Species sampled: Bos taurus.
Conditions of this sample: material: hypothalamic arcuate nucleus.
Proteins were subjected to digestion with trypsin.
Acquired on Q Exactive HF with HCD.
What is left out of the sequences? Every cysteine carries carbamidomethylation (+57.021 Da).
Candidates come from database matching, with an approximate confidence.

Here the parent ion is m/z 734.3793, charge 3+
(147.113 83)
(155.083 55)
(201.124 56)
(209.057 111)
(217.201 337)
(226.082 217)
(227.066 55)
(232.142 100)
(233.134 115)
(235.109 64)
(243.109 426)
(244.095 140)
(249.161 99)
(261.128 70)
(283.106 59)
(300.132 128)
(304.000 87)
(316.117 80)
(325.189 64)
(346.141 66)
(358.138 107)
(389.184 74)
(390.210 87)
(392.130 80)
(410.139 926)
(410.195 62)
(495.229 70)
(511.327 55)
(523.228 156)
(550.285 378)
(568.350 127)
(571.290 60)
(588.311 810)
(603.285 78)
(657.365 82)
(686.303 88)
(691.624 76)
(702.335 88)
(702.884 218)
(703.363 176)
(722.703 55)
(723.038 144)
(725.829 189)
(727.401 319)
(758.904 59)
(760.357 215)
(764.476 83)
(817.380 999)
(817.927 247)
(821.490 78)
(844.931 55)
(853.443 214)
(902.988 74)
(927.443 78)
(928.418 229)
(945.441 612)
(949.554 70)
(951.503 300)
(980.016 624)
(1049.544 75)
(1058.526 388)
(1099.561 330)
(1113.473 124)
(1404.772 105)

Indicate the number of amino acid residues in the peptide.
22 residues.

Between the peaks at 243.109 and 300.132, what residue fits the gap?
It works out to 57.023, which fits glycine (G) (residue mass 57.021).

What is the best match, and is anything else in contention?
NQGPVATEPDKDQGPVGPGPLK
Match probability: 99%
Other possibilities: n/a

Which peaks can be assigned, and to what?
mz,ion
147.113,y1
226.082,b2-NH3
243.109,b2
283.106,b3-NH3
300.132,b3
325.189,int GPVA
511.327,y5
568.350,y6
702.884,y14²⁺
758.904,y15-NH3²⁺
764.476,y8
817.927,y16²⁺
821.490,y9
844.931,y17-NH3²⁺
853.443,y17²⁺
902.988,y18²⁺
949.554,y10
951.503,y19²⁺
980.016,y20²⁺
1404.772,y14

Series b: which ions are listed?
b2 and b3.